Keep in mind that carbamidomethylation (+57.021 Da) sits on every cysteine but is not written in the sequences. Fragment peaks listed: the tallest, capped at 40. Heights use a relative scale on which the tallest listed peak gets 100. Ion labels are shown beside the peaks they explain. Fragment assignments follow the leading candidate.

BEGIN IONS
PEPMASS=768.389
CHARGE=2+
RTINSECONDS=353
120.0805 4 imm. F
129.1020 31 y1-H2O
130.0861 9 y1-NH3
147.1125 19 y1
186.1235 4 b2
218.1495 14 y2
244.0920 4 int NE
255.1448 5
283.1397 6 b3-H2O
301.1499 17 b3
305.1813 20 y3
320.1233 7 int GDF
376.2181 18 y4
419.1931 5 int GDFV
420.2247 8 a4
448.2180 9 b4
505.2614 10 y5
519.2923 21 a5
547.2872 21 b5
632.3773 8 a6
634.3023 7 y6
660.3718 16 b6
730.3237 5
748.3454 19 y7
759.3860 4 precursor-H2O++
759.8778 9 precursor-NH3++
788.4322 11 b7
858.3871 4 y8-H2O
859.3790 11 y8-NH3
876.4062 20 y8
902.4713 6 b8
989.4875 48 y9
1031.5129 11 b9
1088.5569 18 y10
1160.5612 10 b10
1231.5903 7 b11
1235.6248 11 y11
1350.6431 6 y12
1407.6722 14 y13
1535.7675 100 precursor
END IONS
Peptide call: KGDFVLQNEEASAK (confidence 99%)
Formula: C66H106N18O24
Theoretical neutral mass: 1534.7627 Da
Explained intensity: 98%
Bond coverage: 13 of 13

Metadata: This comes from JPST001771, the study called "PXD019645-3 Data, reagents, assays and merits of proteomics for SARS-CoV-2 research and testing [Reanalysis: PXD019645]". Recorded for this sample: material: cells. Proteins were cut into peptides with trypsin. MS instrument: Orbitrap Fusion Lumos.